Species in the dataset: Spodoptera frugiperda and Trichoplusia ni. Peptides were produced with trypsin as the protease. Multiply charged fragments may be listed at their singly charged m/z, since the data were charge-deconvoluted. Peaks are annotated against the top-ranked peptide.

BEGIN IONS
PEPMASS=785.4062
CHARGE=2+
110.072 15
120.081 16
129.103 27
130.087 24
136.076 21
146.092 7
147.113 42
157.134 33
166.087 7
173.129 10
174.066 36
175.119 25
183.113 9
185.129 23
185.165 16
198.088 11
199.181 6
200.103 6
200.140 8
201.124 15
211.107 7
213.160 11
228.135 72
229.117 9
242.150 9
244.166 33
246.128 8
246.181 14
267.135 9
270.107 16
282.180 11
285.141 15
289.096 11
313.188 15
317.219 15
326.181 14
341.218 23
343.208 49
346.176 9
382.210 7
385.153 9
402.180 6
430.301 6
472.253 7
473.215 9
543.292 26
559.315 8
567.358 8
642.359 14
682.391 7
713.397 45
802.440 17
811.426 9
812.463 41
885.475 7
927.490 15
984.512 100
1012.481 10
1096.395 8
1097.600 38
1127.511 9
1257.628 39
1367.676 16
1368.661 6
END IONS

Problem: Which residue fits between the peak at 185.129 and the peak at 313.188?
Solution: Taking the difference yields 128.059, in agreement with glutamine (Q), residue mass 128.059.

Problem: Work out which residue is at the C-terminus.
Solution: Arginine, symbol R.

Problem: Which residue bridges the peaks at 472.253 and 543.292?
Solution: The distance between the peaks is 71.039, which fits the residue mass of alanine (A), 71.037.

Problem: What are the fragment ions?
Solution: 175.119 y1, 343.208 y3, 472.253 y4, 543.292 y5, 642.359 y6, 713.397 y7, 812.463 y8, 927.490 y9, 984.512 y10, 1097.600 y11, 1257.628 y12, 185.129 b2, 313.188 b3, 473.215 b4, 326.181 y3-NH3, 1367.676 y13-H2O, 1368.661 y13-NH3, 157.134 a2, 242.150 internal LQ, 289.096 internal QC(cam), 341.218 internal VAVA, 402.180 internal LQC(cam)

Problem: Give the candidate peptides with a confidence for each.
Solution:
1) ALQC(cam)LGDVAVAEPAR, 99%

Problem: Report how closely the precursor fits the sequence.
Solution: The error is -0.1 ppm, given a calculated m/z of 785.4063.